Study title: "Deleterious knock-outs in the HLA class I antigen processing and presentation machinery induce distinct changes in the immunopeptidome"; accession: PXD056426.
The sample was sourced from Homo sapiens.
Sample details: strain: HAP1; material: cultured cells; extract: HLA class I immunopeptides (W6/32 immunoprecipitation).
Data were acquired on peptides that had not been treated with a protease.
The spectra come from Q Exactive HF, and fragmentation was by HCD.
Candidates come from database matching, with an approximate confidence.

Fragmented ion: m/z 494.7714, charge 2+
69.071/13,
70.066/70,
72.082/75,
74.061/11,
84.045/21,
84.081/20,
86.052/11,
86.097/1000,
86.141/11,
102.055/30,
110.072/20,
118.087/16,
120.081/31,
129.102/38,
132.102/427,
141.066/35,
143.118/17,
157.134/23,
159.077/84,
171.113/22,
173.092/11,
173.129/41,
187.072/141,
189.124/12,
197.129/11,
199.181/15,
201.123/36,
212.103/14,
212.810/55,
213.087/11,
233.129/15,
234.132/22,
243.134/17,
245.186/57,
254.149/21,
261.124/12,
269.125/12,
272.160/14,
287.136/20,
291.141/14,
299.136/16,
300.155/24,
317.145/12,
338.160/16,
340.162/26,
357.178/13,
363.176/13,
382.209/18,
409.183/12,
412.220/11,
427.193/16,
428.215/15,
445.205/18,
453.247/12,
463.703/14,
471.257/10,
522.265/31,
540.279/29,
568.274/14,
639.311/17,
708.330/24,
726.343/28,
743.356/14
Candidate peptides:
- GELGAGTASIL (99%)
PTMs: none | Theoretical neutral mass: 987.5237 Da | Mass error: +4.6 ppm | Bonds covered: 6 of 10 | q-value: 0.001 | Observed mass: 987.528 Da
Fragment matches:
69.071/13 none,
70.066/70 none,
72.082/75 none,
74.061/11 imm. T,
84.045/21 imm. E-18,
84.081/20 none,
86.052/11 none,
86.097/1000 imm. L/I,
86.141/11 none,
102.055/30 imm. E,
110.072/20 none,
118.087/16 none,
120.081/31 none,
129.102/38 none,
132.102/427 y1,
141.066/35 none,
143.118/17 int LG-28,
157.134/23 none,
159.077/84 a2,
171.113/22 int LG,
173.092/11 int TA,
173.129/41 int SI-28,
187.072/141 b2,
189.124/12 none,
197.129/11 none,
199.181/15 none,
201.123/36 int SI,
212.103/14 none,
212.810/55 none,
213.087/11 none,
233.129/15 none,
234.132/22 none,
243.134/17 int EL,
245.186/57 y2,
254.149/21 none,
261.124/12 none,
269.125/12 none,
272.160/14 a3,
287.136/20 int GAGT,
291.141/14 none,
299.136/16 none,
300.155/24 b3,
317.145/12 int GTAS,
338.160/16 none,
340.162/26 none,
357.178/13 b4,
363.176/13 none,
382.209/18 none,
409.183/12 none,
412.220/11 none,
427.193/16 none,
428.215/15 b5,
445.205/18 none,
453.247/12 none,
463.703/14 none,
471.257/10 none,
522.265/31 none,
540.279/29 none,
568.274/14 b7-18,
639.311/17 b8-18,
708.330/24 none,
726.343/28 b9-18,
743.356/14 none